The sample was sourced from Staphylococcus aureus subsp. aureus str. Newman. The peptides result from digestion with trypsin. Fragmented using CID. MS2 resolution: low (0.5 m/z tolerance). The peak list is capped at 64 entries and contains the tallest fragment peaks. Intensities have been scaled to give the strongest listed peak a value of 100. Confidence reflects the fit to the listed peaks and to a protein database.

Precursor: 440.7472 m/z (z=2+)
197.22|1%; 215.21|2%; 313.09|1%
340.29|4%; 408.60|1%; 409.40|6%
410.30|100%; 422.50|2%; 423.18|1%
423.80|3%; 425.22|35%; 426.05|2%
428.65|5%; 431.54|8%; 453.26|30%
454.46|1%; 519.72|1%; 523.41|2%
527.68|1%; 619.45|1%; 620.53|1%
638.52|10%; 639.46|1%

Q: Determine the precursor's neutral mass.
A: Evaluating 2 × (m/z − 1.00728) gives 879.480 Da.

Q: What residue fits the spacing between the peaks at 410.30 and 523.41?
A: Taking the difference yields 113.11, in agreement with leucine or isoleucine (L/I), residue mass 113.08.

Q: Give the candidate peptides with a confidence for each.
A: EIDIPASK(+8.01) (0.99)

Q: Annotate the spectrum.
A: [(215.21, "a2"), (340.29, "b3-H2O"), (410.30, "y4"), (453.26, "b4-H2O"), (523.41, "y5"), (638.52, "y6")]

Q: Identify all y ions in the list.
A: y4, y5 and y6.

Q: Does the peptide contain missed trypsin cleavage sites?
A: None were missed.

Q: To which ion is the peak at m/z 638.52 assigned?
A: m/z 638.52 corresponds to y6, i.e. the last 6 residues (DIPASK), charge 1+.

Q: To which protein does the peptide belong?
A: DNA-binding protein HU (hup, Q99U17), residues 68 to 75.